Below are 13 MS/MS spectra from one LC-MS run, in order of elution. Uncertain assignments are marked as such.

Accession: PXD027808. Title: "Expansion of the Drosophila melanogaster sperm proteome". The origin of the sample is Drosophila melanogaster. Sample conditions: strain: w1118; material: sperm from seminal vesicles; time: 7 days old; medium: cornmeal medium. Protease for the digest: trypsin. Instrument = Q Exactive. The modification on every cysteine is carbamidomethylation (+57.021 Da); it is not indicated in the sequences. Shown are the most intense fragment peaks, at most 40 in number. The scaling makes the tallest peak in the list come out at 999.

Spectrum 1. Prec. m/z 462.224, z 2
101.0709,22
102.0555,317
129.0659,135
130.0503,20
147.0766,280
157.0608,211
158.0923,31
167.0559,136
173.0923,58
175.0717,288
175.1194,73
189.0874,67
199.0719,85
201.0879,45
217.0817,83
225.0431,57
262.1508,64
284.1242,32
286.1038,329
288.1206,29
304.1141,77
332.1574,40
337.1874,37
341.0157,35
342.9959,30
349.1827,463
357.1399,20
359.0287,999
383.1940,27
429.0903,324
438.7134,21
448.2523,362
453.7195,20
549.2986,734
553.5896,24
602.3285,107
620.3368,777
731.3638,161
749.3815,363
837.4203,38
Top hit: SSEATVSSR (very strong)
Backbone bonds with an ion: 7 of 8
From protein: Male fertility factor kl3 (kl-3, A8Y5B7)
Stretches of unproven order: none
Fragment ions: imm(E) = 102.0555, a_2 = 147.0766, b_2-18 = 157.0608, y_1-17 = 158.0923, int AT = 173.0923, b_2 = 175.0717, y_1 = 175.1194, int SE-28 = 189.0874, int SE-18 = 199.0719, int EA = 201.0879, int SE = 217.0817, y_2 = 262.1508, b_3-18 = 286.1038, int SEA = 288.1206, b_3 = 304.1141, y_3-17 = 332.1574, y_3 = 349.1827, b_4-18 = 357.1399, y_4 = 448.2523, y_5 = 549.2986, y_6-18 = 602.3285, y_6 = 620.3368, y_7-18 = 731.3638, y_7 = 749.3815

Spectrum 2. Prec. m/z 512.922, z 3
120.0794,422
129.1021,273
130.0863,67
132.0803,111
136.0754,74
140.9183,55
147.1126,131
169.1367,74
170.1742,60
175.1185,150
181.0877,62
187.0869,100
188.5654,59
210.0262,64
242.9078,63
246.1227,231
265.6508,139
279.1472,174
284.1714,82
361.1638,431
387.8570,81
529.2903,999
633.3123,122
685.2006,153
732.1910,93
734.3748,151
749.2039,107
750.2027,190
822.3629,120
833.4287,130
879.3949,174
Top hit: RGM[Oxidation]PVM[Oxidation]VTGDTGVGK (strong)
Backbone bonds with an ion: 6 of 14
From protein: Dynein heavy chain at 16F (Dhc16F, Q9VWZ3)
Stretches of unproven order: R1-M3, P4-V5, G9-G14
Fragment ions: y_1-18 = 129.1021, y_1-17 = 130.0863, y_1 = 147.1126, b_3^2+ = 181.0877, b_5^2+ = 279.1472, b_3 = 361.1638, y_7 = 633.3123, y_8 = 734.3748, y_9 = 833.4287

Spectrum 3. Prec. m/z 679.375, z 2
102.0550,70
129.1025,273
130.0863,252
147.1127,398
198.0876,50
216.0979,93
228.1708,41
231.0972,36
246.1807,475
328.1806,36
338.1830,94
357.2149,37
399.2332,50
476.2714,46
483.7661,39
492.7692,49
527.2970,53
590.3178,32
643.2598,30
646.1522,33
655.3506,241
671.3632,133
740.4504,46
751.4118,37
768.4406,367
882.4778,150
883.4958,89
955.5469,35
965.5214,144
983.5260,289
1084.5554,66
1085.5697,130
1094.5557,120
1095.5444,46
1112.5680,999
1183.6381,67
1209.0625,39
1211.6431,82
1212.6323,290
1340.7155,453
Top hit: RIEQQINTEVK (very strong)
Backbone bonds with an ion: 8 of 10
Stretches of unproven order: R1-E3
Fragment ions: imm(E) = 102.0550, y_1-18 = 129.1025, y_1-17 = 130.0863, y_1 = 147.1127, int NT-18 = 198.0876, int NT = 216.0979, y_2-18 = 228.1708, int TE = 231.0972, y_2 = 246.1807, b_5^2+ = 328.1806, y_3-18 = 357.2149, b_3 = 399.2332, y_4 = 476.2714, b_4 = 527.2970, y_5 = 590.3178, b_5 = 655.3506, b_6-17 = 751.4118, b_6 = 768.4406, b_7 = 882.4778, b_8-18 = 965.5214, b_8 = 983.5260, b_9-18 = 1094.5557, b_9-17 = 1095.5444, b_9 = 1112.5680, y_10-18 = 1183.6381, b_10 = 1211.6431

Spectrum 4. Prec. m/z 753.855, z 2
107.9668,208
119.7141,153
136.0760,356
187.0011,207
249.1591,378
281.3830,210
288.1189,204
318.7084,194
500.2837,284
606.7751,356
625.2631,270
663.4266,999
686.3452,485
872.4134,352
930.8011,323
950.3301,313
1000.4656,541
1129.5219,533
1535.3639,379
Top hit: IYTEGAGEGEPEVR (strong)
Backbone bonds with an ion: 5 of 13
From protein: Filamin-A (cher, Q9VEN1)
Stretches of unproven order: I1-T3, G5-A6, G7-E8, G9-E10, P11-R14
Fragment ions: imm(Y) = 136.0760, a_2 = 249.1591, int TEG = 288.1189, y_4 = 500.2837, y_12-18^2+ = 606.7751, y_6 = 686.3452, y_8 = 872.4134, y_10 = 1000.4656, y_11 = 1129.5219

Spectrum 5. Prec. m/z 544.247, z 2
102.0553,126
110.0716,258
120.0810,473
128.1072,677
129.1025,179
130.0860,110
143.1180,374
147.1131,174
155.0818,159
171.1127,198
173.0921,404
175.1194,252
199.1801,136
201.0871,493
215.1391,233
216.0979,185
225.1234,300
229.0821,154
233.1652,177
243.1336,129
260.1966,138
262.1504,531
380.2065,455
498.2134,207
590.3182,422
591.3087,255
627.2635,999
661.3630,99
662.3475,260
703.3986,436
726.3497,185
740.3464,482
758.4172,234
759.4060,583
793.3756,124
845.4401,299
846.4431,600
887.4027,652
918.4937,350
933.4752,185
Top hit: AEFIEYCR (very strong)
Backbone bonds with an ion: 5 of 7
From protein: AT22944p (tous, Q8IHA3)
Stretches of unproven order: A1-E2, Y6-C7
Fragment ions: imm(E) = 102.0553, imm(F) = 120.0810, a_2 = 173.0921, y_1 = 175.1194, b_2 = 201.0871, y_3 = 498.2134, y_4 = 627.2635, y_5 = 740.3464, y_6 = 887.4027

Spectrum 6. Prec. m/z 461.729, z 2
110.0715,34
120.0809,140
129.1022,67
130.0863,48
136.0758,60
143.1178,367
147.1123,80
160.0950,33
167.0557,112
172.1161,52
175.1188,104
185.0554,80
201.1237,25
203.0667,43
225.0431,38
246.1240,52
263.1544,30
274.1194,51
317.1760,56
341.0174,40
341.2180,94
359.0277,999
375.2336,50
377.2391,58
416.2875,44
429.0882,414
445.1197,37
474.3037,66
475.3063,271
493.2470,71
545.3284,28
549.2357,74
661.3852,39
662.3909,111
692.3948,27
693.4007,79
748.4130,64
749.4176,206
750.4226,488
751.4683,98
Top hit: DDFEGLVK (strong)
Backbone bonds with an ion: 4 of 7
From protein: Male fertility factor kl5 (kl-5, Q5LJN5)
Stretches of unproven order: G5-V7
Fragment ions: imm(F) = 120.0809, y_1-18 = 129.1022, y_1-17 = 130.0863, y_1 = 147.1123, a_2 = 203.0667, y_4 = 416.2875, y_5 = 545.3284, y_6 = 692.3948

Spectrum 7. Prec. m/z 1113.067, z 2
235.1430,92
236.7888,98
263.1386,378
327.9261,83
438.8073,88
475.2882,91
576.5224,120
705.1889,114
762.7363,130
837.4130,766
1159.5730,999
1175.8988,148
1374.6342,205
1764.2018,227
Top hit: YVIVYVQSNPPQPPPQQDR (weak)
Fragment ions: a_2 = 235.1430, b_2 = 263.1386, b_4 = 475.2882, y_7 = 837.4130, y_10 = 1159.5730

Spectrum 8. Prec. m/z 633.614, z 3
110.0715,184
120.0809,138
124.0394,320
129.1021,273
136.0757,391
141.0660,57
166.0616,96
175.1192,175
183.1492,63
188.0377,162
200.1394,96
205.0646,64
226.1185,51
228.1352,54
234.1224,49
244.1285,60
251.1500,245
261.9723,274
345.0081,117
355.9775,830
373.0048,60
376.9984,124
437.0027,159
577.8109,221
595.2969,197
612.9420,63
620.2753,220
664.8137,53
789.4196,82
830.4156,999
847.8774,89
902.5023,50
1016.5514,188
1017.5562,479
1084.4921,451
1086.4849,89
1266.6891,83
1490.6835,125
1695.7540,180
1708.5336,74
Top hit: GM[Oxidation]GFYDKPNYDFICR (strong)
Backbone bonds with an ion: 5 of 14
From protein: non-specific serine/threonine protein kinase (Dmel\CG2577, Q9VYN5)
Stretches of unproven order: G1-M2, G3-F4, Y5-K7, P8-D11, F12-C14
Fragment ions: imm(F) = 120.0809, imm(Y) = 136.0757, b_2-64 = 141.0660, y_1 = 175.1192, b_2 = 205.0646, y_4 = 595.2969, y_13^2+ = 847.8774, y_8 = 1084.4921, y_11 = 1490.6835

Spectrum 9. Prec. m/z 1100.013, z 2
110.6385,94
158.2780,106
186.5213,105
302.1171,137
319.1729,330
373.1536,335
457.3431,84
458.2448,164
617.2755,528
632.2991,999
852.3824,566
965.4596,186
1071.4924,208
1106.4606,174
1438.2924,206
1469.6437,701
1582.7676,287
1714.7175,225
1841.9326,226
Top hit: GPM[Oxidation]AIMISNATMLGYPTDSGR (strong)
Backbone bonds with an ion: 9 of 20
From protein: Male fertility factor kl3 (kl-3, A8Y5B7)
Stretches of unproven order: P2-M3, I5-M6, S8-M12, G14-Y15, P16-D18, S19-R21
Fragment ions: b_3 = 302.1171, y_3 = 319.1729, b_4 = 373.1536, b_6 = 617.2755, y_6 = 632.2991, y_8 = 852.3824, y_9 = 965.4596, y_20^2+ = 1071.4924, y_14 = 1469.6437, y_15 = 1582.7676

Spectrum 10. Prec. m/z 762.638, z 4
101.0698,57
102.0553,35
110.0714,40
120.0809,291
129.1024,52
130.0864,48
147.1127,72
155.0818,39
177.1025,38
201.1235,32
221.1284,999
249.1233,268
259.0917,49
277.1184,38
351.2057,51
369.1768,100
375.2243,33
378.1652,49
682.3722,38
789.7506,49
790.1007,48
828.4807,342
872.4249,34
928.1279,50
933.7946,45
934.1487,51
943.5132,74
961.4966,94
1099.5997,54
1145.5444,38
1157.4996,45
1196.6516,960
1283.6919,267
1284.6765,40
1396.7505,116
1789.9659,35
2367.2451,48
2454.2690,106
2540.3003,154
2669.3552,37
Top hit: TFEESSPETHIFFVLSPGVDPLKDVEK (very strong)
Backbone bonds with an ion: 13 of 26
From protein: Male fertility factor kl5 (kl-5, Q5LJN5)
Stretches of unproven order: T1-F2, E4-S5, P7-I11, F12-V14, G18-V19, P21-D24, V25-E26
Fragment ions: imm(E) = 102.0553, imm(H) = 110.0714, imm(F) = 120.0809, y_1-18 = 129.1024, y_1-17 = 130.0864, y_1 = 147.1127, int PG = 155.0818, int LS = 201.1235, a_2 = 221.1284, b_2 = 249.1233, int EE = 259.0917, int FE = 277.1184, int PGVD = 369.1768, y_3 = 375.2243, b_3 = 378.1652, int PLKDVE = 682.3722, y_21^3+ = 789.7506, y_7 = 828.4807, y_25^3+ = 933.7946, y_8 = 943.5132, y_10 = 1099.5997, y_11 = 1196.6516, y_12 = 1283.6919, y_13 = 1396.7505, y_16 = 1789.9659, y_21 = 2367.2451, y_22 = 2454.2690, b_23-18 = 2540.3003

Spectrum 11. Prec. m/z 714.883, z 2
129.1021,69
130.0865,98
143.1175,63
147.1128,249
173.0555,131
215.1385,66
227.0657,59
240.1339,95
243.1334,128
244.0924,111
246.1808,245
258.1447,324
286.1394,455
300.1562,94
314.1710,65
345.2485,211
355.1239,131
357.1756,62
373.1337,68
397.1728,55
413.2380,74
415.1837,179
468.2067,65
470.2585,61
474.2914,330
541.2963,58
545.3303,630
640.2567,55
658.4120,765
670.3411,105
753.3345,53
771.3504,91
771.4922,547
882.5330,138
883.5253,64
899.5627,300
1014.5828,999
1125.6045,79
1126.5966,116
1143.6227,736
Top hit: DGLEDQLLAEVVK (very strong)
Backbone bonds with an ion: 11 of 12
Stretches of unproven order: D1-G2
Fragment ions: y_1-18 = 129.1021, y_1-17 = 130.0865, y_1 = 147.1128, b_2 = 173.0555, int LE-28 = 215.1385, int LE = 243.1334, int DQ = 244.0924, y_2 = 246.1808, a_3 = 258.1447, b_3 = 286.1394, int GLE = 300.1562, int LAE = 314.1710, y_3 = 345.2485, int EDQ-18 = 355.1239, int DQL = 357.1756, int EDQ = 373.1337, b_4-18 = 397.1728, int LAEV = 413.2380, b_4 = 415.1837, int DQLL = 470.2585, y_4 = 474.2914, y_5 = 545.3303, b_6-18 = 640.2567, y_6 = 658.4120, b_7-18 = 753.3345, b_7 = 771.3504, y_7 = 771.4922, y_8-17 = 882.5330, y_8 = 899.5627, y_9 = 1014.5828, y_10-18 = 1125.6045, y_10-17 = 1126.5966, y_10 = 1143.6227

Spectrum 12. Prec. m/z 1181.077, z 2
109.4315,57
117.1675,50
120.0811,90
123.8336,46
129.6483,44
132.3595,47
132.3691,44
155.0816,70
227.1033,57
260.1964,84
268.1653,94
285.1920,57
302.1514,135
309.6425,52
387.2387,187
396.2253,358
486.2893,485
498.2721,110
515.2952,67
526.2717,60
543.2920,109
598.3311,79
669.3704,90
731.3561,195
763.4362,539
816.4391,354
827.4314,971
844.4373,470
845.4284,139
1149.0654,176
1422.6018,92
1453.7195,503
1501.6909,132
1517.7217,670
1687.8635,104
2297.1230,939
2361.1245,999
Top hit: FPGLQMGLPTFTDEPPM[Oxidation]PELK (strong)
Backbone bonds with an ion: 7 of 20
From protein: MIP05510p (CG12973, Q9VP43)
Stretches of unproven order: F1-G3, L4-Q5, M6-G7, P9-E14, P15-M17, P18-E19, L20-K21
Fragment ions: imm(F) = 120.0811, y_2 = 260.1964, int PGL = 268.1653, b_3 = 302.1514, int PGLQ = 396.2253, y_4 = 486.2893, a_5 = 515.2952, b_5-17 = 526.2717, b_5 = 543.2920, b_7 = 731.3561, y_7-64 = 763.4362, a_8 = 816.4391, y_7 = 827.4314, b_8 = 844.4373, y_13-64 = 1453.7195, y_13 = 1517.7217

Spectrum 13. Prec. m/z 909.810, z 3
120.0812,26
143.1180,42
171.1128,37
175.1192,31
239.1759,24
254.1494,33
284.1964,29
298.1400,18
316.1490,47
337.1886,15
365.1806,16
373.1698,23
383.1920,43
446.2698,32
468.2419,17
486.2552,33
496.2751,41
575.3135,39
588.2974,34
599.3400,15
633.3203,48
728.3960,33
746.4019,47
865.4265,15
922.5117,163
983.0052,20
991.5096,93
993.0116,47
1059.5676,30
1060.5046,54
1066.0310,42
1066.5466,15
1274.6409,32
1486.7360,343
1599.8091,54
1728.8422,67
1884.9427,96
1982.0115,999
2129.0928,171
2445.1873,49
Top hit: GILSDLFPGVELPDSQHPHLEASLR (very strong)
Backbone bonds with an ion: 15 of 24
From protein: Dynein heavy chain at 16F (Dhc16F, Q9VWZ3)
Stretches of unproven order: G1-I2, S4-D5, G9-V10, P13-D14, S15-Q16, P18-L20, A22-L24
Fragment ions: imm(F) = 120.0812, a_2 = 143.1180, b_2 = 171.1128, y_1 = 175.1192, int PGV = 254.1494, b_3 = 284.1964, int LSD-18 = 298.1400, int LSD = 316.1490, int PGVE = 383.1920, y_4 = 446.2698, b_5-18 = 468.2419, b_5 = 486.2552, int PGVEL = 496.2751, y_5 = 575.3135, b_6 = 599.3400, b_7-18 = 728.3960, b_7 = 746.4019, y_8 = 922.5117, y_18-17^2+ = 983.0052, y_18^2+ = 991.5096, y_9 = 1059.5676, y_11 = 1274.6409, y_13 = 1486.7360, y_14 = 1599.8091, y_15 = 1728.8422, y_17 = 1884.9427, y_18 = 1982.0115, y_19 = 2129.0928